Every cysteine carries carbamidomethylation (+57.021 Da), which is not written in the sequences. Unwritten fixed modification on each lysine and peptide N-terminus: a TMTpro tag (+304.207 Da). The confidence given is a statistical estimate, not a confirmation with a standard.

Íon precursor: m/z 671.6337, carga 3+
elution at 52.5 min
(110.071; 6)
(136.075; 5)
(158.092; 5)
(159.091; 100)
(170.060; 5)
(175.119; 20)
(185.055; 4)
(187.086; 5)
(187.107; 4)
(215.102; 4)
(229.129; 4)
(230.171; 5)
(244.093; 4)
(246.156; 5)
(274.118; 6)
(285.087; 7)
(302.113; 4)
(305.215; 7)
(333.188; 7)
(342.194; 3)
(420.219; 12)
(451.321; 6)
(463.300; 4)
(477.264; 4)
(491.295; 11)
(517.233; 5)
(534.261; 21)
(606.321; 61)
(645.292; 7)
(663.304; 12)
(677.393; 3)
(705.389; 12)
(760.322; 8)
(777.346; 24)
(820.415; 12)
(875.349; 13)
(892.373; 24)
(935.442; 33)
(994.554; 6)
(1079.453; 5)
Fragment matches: 158.092 is y1-NH3, 159.091 is imm. W, 175.119 is y1, 187.107 is int. DV-CO, 215.102 is int. DV, 229.129 is y2-NH3, 244.093 is int. NE, 246.156 is y2, 274.118 is int. DW-CO, 302.113 is int. DW, 305.215 is intact tag, 333.188 is y3, 420.219 is y4, 463.300 is a1, 491.295 is b1, 517.233 is y5-NH3, 534.261 is y5, 606.321 is b2, 645.292 is y6-H2O, 663.304 is y6, 677.393 is a3, 705.389 is b3, 760.322 is y7-NH3, 777.346 is y7, 820.415 is b4, 875.349 is y8-NH3, 892.373 is y8, 935.442 is b5
What it could be: {"WDVDDWDNENSSAR": "secure, 99%"}
PTMs: only the fixed ones; Chemical formula: C79[13C]7H122N22[15N]2O32; Calculated mass: 2011.8833 Da; Mass error: -2.0 ppm; Explained intensity: 88%; Cleavages seen: 13 of 13; Source protein: Spectrin beta chain, non-erythrocytic 1 (SPTBN1, Q01082); Position in protein: 25-38; Stretches of unproven order: none

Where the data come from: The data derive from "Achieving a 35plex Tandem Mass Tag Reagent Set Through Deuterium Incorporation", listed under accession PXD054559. Sampled organism(s): Homo sapiens. The sample: material: cells. Digestion protease: trypsin. Tandem mass spectra were obtained by HCD.